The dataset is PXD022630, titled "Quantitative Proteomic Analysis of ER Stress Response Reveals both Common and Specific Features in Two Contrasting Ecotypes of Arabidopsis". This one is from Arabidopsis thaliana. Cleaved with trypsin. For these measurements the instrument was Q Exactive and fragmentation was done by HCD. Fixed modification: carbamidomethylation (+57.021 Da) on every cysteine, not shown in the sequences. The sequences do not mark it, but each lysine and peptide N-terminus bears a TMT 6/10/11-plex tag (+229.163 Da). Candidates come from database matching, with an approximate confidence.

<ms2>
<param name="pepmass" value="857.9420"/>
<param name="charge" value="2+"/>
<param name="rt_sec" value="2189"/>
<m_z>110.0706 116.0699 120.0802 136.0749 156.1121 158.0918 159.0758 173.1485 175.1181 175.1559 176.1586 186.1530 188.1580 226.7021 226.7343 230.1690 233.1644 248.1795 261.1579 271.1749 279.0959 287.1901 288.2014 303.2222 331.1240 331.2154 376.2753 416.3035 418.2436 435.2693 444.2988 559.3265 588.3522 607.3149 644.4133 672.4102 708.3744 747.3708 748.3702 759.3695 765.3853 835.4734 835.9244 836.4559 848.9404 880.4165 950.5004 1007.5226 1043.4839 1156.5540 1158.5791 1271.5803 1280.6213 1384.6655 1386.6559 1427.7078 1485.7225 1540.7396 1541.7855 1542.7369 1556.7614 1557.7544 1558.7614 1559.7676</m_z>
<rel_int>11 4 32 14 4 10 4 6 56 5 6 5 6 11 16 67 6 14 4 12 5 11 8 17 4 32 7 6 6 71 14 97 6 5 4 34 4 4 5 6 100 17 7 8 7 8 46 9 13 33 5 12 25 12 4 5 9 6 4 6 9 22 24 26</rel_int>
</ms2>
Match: TLDIYDGTGDFLR [0.99]
Modified residues: only the fixed ones | Formula: C74[13C]4H120N17[15N]O25 | Precursor error: -4.8 ppm | Intensity explained: 77% | Backbone bonds with an ion: 11 of 12 | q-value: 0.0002 | Order not shown by the fragments: G9-D10
Ions assigned: 120.0802 imm. F | 136.0749 imm. Y | 158.0918 y1-NH3 | 159.0758 internal GT | 175.1181 y1 | 230.1690 cleaved tag | 233.1644 internal FL-CO | 261.1579 internal FL | 271.1749 y2-NH3 | 279.0959 internal YD | 288.2014 y2 | 303.2222 a1 | 331.1240 internal DGTG | 331.2154 b1 | 416.3035 a2 | 418.2436 y3-NH3 | 435.2693 y3 | 444.2988 b2 | 559.3265 b3 | 607.3149 y5 | 644.4133 a4 | 672.4102 b4 | 708.3744 y6 | 747.3708 y7-H2O | 748.3702 y7-NH3 | 765.3853 y7 | 835.4734 b5 | 848.9404 precursor-H2O++ | 880.4165 y8 | 950.5004 b6 | 1007.5226 b7 | 1043.4839 y9 | 1156.5540 y10 | 1271.5803 y11 | 1280.6213 b10 | 1384.6655 y12 | 1540.7396 b12